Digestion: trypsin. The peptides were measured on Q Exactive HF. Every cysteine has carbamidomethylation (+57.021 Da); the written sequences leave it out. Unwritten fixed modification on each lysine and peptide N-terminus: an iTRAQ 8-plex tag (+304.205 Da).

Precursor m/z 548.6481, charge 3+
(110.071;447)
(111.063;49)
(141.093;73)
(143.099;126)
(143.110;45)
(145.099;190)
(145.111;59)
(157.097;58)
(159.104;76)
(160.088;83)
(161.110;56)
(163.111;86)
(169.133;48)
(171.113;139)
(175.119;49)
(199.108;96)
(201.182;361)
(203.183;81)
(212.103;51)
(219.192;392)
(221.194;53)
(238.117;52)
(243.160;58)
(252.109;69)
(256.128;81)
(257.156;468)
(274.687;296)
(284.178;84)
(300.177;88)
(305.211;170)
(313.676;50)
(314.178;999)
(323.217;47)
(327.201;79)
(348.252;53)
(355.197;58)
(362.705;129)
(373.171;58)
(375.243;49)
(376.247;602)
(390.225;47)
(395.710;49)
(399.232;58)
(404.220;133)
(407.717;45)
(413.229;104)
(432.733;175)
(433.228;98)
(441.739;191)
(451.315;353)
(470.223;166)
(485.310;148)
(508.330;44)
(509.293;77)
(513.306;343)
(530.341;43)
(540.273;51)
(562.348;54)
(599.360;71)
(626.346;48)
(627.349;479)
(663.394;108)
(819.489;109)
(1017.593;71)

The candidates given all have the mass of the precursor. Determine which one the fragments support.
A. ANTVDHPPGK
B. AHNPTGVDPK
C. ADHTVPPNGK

Answer: B (AHNPTGVDPK). Matched fragment ions of the b and y series: 3 for A, 14 for B and 3 for C.

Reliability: firm, 99%
Peaks accounted for: [(451.32, "y(1)"), (274.69, "y(2)(2+)"), (663.39, "y(3)"), (819.49, "y(5)"), (1017.59, "y(7)"), (509.29, "y(7)(2+)"), (376.25, "b(1)"), (513.31, "b(2)"), (257.16, "b(2)(2+)"), (627.35, "b(3)"), (314.18, "b(3)(2+)"), (362.71, "b(4)(2+)"), (413.23, "b(5)(2+)"), (441.74, "b(6)(2+)"), (404.22, "b(5)-18(2+)"), (432.73, "b(6)-18(2+)"), (433.23, "b(6)-17(2+)"), (540.27, "b(8)-17(2+)"), (348.25, "a(1)"), (485.31, "a(2)"), (599.36, "a(3)"), (157.10, "int(GV)"), (171.11, "int(PT-28)"), (199.11, "int(PT)"), (212.10, "int(NP)"), (238.12, "int(PTG-18)"), (252.11, "int(HN)"), (256.13, "int(PTG)"), (355.20, "int(PTGV)"), (373.17, "int(TGVD)"), (470.22, "int(PTGVD)"), (110.07, "H immonium"), (305.21, "tag ion")]